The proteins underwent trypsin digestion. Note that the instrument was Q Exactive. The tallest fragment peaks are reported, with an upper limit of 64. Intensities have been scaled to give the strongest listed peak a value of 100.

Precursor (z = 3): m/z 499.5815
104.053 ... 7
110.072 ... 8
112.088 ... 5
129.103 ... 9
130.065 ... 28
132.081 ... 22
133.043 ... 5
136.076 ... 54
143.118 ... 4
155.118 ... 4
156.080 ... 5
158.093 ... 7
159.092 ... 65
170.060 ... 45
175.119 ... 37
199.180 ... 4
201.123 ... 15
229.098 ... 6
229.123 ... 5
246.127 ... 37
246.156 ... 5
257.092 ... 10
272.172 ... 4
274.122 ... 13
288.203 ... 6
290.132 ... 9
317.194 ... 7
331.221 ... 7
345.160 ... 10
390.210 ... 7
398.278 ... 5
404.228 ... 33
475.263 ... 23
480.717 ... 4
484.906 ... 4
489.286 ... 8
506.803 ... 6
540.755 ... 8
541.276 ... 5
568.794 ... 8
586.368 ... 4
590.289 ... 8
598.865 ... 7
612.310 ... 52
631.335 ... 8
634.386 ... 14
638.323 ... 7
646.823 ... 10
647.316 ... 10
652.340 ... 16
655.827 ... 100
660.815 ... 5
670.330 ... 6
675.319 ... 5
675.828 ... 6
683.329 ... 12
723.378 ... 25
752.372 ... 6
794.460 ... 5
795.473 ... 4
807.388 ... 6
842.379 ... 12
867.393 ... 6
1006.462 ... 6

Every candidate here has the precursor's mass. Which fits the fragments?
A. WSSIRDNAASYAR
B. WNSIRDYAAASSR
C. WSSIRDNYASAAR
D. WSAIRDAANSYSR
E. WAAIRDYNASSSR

WSSIRDNYASAAR, choice C. Matched b and y ions per candidate: 9 for A, 4 for B, 12 for C, 5 for D and 2 for E.

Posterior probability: 99%
Fragment ions:
175.119	y1
246.156	y2
317.194	y3
404.228	y4
475.263	y5
638.323	y6
752.372	y7
867.393	y8
568.794	y10^2
612.310	y11^2
655.827	y12^2
274.122	b2
158.093	y1-NH3
1006.462	y9-NH3
646.823	y12-H2O^2
647.316	y12-NH3^2
842.379	b7-NH3
246.127	a2
201.123	internal-SI
112.088	imm R-NH3
136.076	imm Y
159.092	imm W